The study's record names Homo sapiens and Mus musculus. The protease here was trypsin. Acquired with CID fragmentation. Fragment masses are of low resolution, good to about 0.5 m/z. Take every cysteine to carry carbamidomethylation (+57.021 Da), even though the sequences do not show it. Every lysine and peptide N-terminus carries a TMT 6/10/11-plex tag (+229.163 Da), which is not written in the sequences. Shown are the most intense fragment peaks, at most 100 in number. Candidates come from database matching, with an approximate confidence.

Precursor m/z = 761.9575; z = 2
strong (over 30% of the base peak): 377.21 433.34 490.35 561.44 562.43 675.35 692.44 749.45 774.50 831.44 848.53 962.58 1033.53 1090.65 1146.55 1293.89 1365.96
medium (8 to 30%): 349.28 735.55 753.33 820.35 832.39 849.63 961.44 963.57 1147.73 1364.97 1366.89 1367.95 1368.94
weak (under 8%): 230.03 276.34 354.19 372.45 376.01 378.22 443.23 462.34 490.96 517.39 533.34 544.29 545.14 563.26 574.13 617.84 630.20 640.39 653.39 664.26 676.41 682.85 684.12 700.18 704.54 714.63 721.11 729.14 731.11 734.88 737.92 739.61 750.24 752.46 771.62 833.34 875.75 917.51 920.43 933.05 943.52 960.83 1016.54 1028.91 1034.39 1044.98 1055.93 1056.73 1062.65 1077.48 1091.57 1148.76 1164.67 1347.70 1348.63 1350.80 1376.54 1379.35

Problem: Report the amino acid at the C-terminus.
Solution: It is lysine (K).

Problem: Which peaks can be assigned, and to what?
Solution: 349.28 = a1; 377.21 = b1; 378.22 = b1 isotope; 433.34 = y2; 462.34 = a2; 490.35 = b2; 517.39 = y8++; 533.34 = a3; 561.44 = b3; 675.35 = y4; 676.41 = y4 isotope; 692.44 = b4; 749.45 = b5; 753.33 = precursor-H2O++; 774.50 = y5; 831.44 = y6; 832.39 = y6 isotope; 848.53 = b6; 849.63 = b6 isotope; 961.44 = b7; 962.58 = y7; 963.57 = y7 isotope; 1016.54 = y8-NH3; 1033.53 = y8; 1034.39 = y8 isotope; 1062.65 = a8; 1090.65 = b8; 1091.57 = b8 isotope; 1146.55 = y9

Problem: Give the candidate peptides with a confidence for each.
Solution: FLAMGVLEGK
P(correct): 0.99

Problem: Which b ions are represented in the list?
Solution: b1, b2, b3, b4, b5, b6, b7 and b8.

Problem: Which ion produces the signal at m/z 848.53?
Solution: m/z 848.53: b6, the first 6 residues (FLAMGV), charge 1+.

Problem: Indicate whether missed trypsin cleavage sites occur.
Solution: No missed sites.

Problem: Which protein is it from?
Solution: Ubiquitin carboxyl-terminal hydrolase 25 (Usp25, P57080, Mus musculus), residues 303 to 312.